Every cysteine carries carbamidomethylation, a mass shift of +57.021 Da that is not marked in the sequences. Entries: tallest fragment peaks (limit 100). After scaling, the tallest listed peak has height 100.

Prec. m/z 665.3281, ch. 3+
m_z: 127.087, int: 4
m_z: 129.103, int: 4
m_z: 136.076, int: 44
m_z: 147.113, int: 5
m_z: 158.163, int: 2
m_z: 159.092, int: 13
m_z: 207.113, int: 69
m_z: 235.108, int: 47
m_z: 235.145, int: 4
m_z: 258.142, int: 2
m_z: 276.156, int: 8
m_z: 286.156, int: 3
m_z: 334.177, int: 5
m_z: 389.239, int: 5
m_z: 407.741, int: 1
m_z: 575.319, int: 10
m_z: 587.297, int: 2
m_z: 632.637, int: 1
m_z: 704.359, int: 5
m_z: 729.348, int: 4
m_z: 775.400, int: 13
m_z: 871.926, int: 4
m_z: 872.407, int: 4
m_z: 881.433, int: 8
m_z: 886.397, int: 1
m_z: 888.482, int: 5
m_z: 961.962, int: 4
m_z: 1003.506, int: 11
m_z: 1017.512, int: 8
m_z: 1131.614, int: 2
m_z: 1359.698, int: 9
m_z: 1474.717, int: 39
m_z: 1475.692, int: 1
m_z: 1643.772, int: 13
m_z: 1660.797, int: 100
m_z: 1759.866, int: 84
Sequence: AYVWDNNKDLAEWLEK
Conf.: very high
Other possibilities: none in contention
Mods: none
Molecular formula: C92H132N22O28
Theoretical neutral mass: 1992.9581 Da
Precursor error: +2.2 ppm
Share of listed intensity explained: 94%
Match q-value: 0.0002
Stretches of unproven order: none
Marked peaks:
147.113: y1
276.156: y2
389.239: y3
575.319: y4
704.359: y5
775.400: y6
888.482: y7
1003.506: y8
1131.614: y9
1359.698: y11
1474.717: y12
1660.797: y13
1759.866: y14
587.297: y14³⁺
961.962: y15²⁺
235.108: b2
334.177: b3
129.103: y1-H2O
258.142: y2-H2O
729.348: y12-NH3²⁺
1643.772: y13-NH3
871.926: y14-NH3²⁺
207.113: a2
286.156: internal VW
136.076: Imm-Y
159.092: Imm-W

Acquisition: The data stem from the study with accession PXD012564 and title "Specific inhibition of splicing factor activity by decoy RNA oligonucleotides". This sample is of Homo sapiens origin. Recorded for this sample: strain: HEK293; material: nuclear extract; extract: biotinylated RNA oligonucleotide pull-down. The proteins underwent trypsin digestion. The instrument was Q Exactive. These are deconvoluted peaks, so an ion of higher charge, the precursor included, can appear at its 1+ m/z.